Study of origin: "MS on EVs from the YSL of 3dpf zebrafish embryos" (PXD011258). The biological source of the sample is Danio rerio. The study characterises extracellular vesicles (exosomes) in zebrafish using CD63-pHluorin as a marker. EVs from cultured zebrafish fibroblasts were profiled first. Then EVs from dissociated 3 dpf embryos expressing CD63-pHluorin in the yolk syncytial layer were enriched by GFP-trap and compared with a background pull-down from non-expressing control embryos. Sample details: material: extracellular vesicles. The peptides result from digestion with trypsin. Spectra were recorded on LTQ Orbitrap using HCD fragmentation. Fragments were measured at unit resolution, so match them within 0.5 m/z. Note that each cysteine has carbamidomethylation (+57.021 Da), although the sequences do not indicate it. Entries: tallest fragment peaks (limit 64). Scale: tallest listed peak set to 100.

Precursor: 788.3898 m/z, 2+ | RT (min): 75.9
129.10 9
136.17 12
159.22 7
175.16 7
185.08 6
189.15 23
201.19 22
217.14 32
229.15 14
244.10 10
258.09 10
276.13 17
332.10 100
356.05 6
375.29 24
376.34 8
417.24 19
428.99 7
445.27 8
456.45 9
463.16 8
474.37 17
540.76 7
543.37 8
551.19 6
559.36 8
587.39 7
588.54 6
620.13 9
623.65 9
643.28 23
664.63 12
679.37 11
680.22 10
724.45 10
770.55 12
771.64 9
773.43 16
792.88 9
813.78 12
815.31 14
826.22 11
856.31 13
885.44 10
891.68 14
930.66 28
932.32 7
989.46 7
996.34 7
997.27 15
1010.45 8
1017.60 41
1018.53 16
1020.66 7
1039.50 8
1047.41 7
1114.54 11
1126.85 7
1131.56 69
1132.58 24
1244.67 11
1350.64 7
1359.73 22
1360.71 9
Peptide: SEDINSDDLLVVEK
P(correct): 0.99
Modifications: none
Elemental formula: C66H110N16O28
Theoretical neutral mass: 1574.7675 Da
Explained intensity: 56%
Bond coverage: 9 of 13
Protein's organism: Danio rerio
Order not shown by the fragments: S1-E2, D7-L9, E13-K14
Peak identities:
b3 332.10
y10 1131.56
y9 1017.60
b2 217.14
y8 930.66
y10+i 1132.58
y3 375.29
a2 189.15
y12 1359.73
a4 417.24
y4 474.37
y2 276.13
y9+i 1018.53
y10-NH3 1114.54
y11 1244.67
y2-H2O 258.09
y1-H2O 129.10
y12+i 1360.71
b4 445.27
b5 559.36
y3+i 376.34
b9 989.46
y5 587.39